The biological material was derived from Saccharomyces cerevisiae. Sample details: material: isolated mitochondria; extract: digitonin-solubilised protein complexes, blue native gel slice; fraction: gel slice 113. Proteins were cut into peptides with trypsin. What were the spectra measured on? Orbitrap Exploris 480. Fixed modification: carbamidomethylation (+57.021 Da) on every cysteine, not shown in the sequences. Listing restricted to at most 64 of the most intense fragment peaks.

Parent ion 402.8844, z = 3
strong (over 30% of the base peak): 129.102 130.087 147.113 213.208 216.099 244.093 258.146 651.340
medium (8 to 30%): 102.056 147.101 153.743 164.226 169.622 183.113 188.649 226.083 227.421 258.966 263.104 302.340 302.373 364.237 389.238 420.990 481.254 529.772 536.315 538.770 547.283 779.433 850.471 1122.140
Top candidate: INEAKDFLEK
Est. probability: 99%
Close rivals: -
Modifications: none
Theoretical neutral mass: 1205.6292 Da
Precursor error: +1.8 ppm
Bond coverage: 7 of 9
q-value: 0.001
Protein match: Mitochondrial import inner membrane translocase subunit TIM14 (PAM18, Q07914)
Species: Saccharomyces cerevisiae
Fragment assignments: 147.11 y1 +K, 389.24 y3 +LE, 536.32 y4 +F, 651.34 y5 +D, 779.43 y6 +K, 850.47 y7 +A, 547.28 y9^2+ +NE, 129.10 y1-18, 130.09 y1-17, 258.15 y2-18, 481.25 y8-18^2+, 538.77 y9-17^2+, 102.06 imm E